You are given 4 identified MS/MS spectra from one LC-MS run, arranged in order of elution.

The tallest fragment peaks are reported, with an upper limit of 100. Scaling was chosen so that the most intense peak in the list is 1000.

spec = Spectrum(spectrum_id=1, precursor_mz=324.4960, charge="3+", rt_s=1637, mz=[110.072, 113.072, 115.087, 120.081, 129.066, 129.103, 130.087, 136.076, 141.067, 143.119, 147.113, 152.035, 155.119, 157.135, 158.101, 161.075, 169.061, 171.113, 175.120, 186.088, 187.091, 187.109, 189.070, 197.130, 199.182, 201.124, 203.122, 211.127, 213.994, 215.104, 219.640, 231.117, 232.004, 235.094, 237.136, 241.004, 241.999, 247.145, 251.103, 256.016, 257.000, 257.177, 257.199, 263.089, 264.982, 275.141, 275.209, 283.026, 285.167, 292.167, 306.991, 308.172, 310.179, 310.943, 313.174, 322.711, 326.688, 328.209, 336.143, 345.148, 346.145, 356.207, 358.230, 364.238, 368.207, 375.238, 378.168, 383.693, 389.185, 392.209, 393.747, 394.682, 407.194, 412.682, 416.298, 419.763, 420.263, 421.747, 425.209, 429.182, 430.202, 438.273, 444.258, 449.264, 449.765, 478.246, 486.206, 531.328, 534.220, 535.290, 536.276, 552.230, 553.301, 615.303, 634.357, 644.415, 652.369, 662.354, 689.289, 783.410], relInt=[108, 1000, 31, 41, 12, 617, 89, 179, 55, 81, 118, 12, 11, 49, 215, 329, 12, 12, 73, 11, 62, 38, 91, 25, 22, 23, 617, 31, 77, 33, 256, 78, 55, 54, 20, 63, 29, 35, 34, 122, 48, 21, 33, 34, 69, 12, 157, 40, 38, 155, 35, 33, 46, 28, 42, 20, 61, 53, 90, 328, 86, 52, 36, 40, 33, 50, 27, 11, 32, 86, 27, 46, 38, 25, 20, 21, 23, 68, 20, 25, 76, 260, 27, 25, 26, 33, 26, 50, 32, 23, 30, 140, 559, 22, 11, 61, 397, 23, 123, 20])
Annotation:
- 147.113: y1
- 275.209: y2
- 438.273: y3
- 219.640: y3^2+
- 553.301: y4
- 652.369: y5
- 326.688: y5^2+
- 783.410: y6
- 392.209: y6^2+
- 189.070: b2
- 129.103: y1-H2O
- 130.087: y1-NH3
- 257.199: y2-H2O
- 420.263: y3-H2O
- 211.127: y3-NH3^2+
- 535.290: y4-H2O
- 536.276: y4-NH3
- 634.357: y5-H2O
- 383.693: y6-NH3^2+
- 161.075: a2
- 346.145: internal MVD
- 378.168: internal VDY
- 407.194: internal DYK
- 136.076: imm. Y
Interpretation: GMMVDYKK (0.99)
Calculated mass: 970.4616 Da
Share of listed intensity explained: 40%
Bond coverage: 6 of 7
Protein: CLK4-associating serine/arginine rich protein (CLASRP, Q8N2M8)
Residues: 14-21
Taxon: Homo sapiens

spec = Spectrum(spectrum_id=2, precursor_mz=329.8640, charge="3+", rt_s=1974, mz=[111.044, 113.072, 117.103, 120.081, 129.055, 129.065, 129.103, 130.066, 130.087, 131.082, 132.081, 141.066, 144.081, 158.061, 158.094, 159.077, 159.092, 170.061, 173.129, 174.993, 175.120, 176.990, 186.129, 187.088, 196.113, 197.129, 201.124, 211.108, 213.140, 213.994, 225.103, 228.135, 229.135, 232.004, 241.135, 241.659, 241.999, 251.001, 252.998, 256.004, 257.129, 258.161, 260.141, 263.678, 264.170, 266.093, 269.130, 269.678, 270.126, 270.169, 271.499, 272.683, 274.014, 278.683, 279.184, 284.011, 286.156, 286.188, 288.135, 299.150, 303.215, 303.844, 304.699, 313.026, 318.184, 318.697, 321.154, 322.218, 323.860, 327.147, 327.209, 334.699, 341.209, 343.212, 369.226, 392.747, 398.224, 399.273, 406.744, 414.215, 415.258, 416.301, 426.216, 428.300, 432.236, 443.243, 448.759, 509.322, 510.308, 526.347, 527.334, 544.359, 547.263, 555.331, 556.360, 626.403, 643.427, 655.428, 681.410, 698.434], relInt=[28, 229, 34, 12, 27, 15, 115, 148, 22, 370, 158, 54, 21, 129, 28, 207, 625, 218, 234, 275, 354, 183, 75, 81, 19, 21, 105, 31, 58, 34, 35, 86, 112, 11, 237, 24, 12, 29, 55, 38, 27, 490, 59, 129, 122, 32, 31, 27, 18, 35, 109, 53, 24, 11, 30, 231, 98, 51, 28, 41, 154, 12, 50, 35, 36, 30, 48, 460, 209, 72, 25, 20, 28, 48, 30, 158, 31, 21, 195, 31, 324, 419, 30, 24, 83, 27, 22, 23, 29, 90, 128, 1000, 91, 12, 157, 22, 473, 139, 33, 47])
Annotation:
- 175.120: y1
- 303.215: y2
- 416.301: y3
- 544.359: y4
- 272.683: y4^2+
- 643.427: y5
- 322.218: y5^2+
- 415.258: y6^2+
- 159.077: b2
- 158.094: y1-NH3
- 286.188: y2-NH3
- 399.273: y3-NH3
- 526.347: y4-H2O
- 527.334: y4-NH3
- 264.170: y4-NH3^2+
- 626.403: y5-NH3
- 406.744: y6-NH3^2+
- 141.066: b2-H2O
- 327.147: b3-H2O
- 426.216: b4-H2O
- 131.082: a2
- 323.860: p-H2O^3+
- 228.135: internal VQ
- 258.161: internal WV-CO
- 260.141: internal TW-CO
- 270.126: internal TW-H2O
- 286.156: internal WV
- 288.135: internal TW
- 414.215: internal WVQ
- 159.092: imm. W
Interpretation: GTWVQLKR (0.99)
Calculated mass: 986.5661 Da
Share of listed intensity explained: 57%
Bond coverage: 6 of 7
Protein: Large ribosomal subunit protein eL21 (RPL21, P46778)
Residues: 123-130
Taxon: Homo sapiens

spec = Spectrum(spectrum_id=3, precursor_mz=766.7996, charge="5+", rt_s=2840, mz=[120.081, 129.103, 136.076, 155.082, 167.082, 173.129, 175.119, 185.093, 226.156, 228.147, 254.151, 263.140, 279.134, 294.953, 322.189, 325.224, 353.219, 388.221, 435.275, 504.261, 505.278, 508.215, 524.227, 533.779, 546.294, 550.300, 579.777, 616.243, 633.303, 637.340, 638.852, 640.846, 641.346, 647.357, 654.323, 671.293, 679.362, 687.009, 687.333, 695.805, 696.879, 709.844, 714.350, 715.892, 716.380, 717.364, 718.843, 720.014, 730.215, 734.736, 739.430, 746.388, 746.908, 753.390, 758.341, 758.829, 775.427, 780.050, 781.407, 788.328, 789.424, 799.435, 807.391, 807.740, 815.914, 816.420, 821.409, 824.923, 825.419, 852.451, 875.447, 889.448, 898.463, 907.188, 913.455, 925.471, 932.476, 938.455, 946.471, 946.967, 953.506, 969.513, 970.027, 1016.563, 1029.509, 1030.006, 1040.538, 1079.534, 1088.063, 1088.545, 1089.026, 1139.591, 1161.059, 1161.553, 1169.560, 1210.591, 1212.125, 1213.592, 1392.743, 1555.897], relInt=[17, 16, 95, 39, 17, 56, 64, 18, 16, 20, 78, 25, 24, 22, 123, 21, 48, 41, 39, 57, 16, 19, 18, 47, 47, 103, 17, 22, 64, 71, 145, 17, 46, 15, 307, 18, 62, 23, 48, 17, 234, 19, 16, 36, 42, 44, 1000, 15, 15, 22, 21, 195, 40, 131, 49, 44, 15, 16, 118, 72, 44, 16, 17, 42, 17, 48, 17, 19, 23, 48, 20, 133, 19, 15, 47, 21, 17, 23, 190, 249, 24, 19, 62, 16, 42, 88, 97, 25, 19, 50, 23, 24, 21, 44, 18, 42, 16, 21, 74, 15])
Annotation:
- 279.134: y5^2+
- 654.323: y6
- 753.390: y7
- 852.451: y8
- 953.506: y9
- 1040.538: y10
- 1139.591: y11
- 1392.743: y14
- 696.879: y14^2+
- 969.513: y19^2+
- 175.119: b4^3+
- 775.427: b6
- 388.221: b6^2+
- 533.779: b8^2+
- 638.852: b10^2+
- 715.892: b12^2+
- 781.407: b13^2+
- 824.923: b14^2+
- 889.448: b15^2+
- 946.471: b16^2+
- 1088.063: b19^2+
- 1169.560: b20^2+
- 780.050: b20^3+
- 129.103: y1-H2O
- 322.189: b5-NH3^2+
- 815.914: b14-H2O^2+
- 816.420: b14-NH3^2+
- 1029.509: b18-H2O^2+
- 1030.006: b18-NH3^2+
- 1079.534: b19-NH3^2+
- 1161.059: b20-NH3^2+
- 1210.591: b21-NH3^2+
- 254.151: internal VPG
- 353.219: internal VPGV
- 508.215: internal PDSAH
- 546.294: internal PSVYV
- 616.243: internal PGMSEN
- 136.076: imm. Y
- 825.419: b14^2+ iso1
- 946.967: b16^2+ iso1
- 1161.553: b20-NH3^2+ iso1
Interpretation: IRRPHDYQPLPGMSENPSVYVPGVVSTVVPDSAHK as its M+1 isotope (0.90)
Calculated mass: 3827.9417 Da
Share of listed intensity explained: 49%
Bond coverage: 19 of 34
Protein: Splicing factor U2AF 65 kDa subunit (U2AF2, P26368)
Residues: 226-260
Taxon: Homo sapiens

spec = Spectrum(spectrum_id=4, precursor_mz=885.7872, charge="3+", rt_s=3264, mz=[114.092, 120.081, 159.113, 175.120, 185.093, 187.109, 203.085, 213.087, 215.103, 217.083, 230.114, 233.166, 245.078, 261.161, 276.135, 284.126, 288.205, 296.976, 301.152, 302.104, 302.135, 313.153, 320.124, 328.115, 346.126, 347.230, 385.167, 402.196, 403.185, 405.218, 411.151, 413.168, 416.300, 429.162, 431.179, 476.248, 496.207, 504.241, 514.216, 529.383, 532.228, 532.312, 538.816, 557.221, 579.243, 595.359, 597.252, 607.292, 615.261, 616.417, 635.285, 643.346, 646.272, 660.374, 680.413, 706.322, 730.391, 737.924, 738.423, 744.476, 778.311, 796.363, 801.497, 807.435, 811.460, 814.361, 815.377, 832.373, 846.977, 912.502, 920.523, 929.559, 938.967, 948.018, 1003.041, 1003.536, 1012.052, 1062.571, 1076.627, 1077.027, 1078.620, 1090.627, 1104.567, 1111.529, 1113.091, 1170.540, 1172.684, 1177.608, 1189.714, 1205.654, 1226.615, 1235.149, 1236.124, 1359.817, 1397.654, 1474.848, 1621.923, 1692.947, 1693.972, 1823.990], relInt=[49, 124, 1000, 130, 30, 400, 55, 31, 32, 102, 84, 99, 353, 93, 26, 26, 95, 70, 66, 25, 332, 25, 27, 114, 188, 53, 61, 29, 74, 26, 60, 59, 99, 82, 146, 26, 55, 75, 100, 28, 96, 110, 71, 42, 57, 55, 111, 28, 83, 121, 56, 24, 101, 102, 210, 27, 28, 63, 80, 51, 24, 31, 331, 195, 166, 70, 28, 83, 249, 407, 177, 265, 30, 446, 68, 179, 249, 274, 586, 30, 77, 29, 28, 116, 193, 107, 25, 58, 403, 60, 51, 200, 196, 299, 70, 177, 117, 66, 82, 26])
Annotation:
- 175.120: y1
- 288.205: y2
- 416.300: y3
- 529.383: y4
- 616.417: y5
- 744.476: y6
- 801.497: y7
- 929.559: y8
- 1076.627: y9
- 538.816: y9^2+
- 1189.714: y10
- 595.359: y10^2+
- 1359.817: y12
- 680.413: y12^2+
- 1474.848: y13
- 737.924: y13^2+
- 1621.923: y14
- 811.460: y14^2+
- 1692.947: y15
- 846.977: y15^2+
- 1823.990: y16
- 912.502: y16^2+
- 948.018: y17^2+
- 1012.052: y18^2+
- 1062.571: y19^2+
- 1113.091: y20^2+
- 1177.608: y21^2+
- 187.109: b2
- 302.135: b3
- 431.179: b4
- 532.228: b5
- 832.373: b8
- 1172.684: y10-NH3
- 1003.041: y18-H2O^2+
- 1003.536: y18-NH3^2+
- 1226.615: y22-NH3^2+
- 284.126: b3-H2O
- 413.168: b4-H2O
- 514.216: b5-H2O
- 615.261: b6-H2O
- 814.361: b8-H2O
- 159.113: a2
- 403.185: a4
- 203.085: internal AM
- 215.103: internal VD
- 217.083: internal DE-CO
- 230.114: internal TQ
- 233.166: internal IF-CO
- 245.078: internal DE
- 261.161: internal IF
- 276.135: internal FQ
- 301.152: internal TQA
- 320.124: internal FDG
- 328.115: internal DET-H2O
- 346.126: internal DET
- 120.081: imm. F
- 738.423: y13^2+ iso1
Interpretation: SVDETTQAMAFDGIIFQGQSLKIR (0.99)
Calculated mass: 2654.3374 Da
Share of listed intensity explained: 77%
Bond coverage: 21 of 23
Protein: Splicing factor U2AF 65 kDa subunit (U2AF2, P26368)
Residues: 204-227
Taxon: Homo sapiens

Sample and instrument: This one is from Homo sapiens. The peptides result from digestion with trypsin. Fragmentation technique: HCD.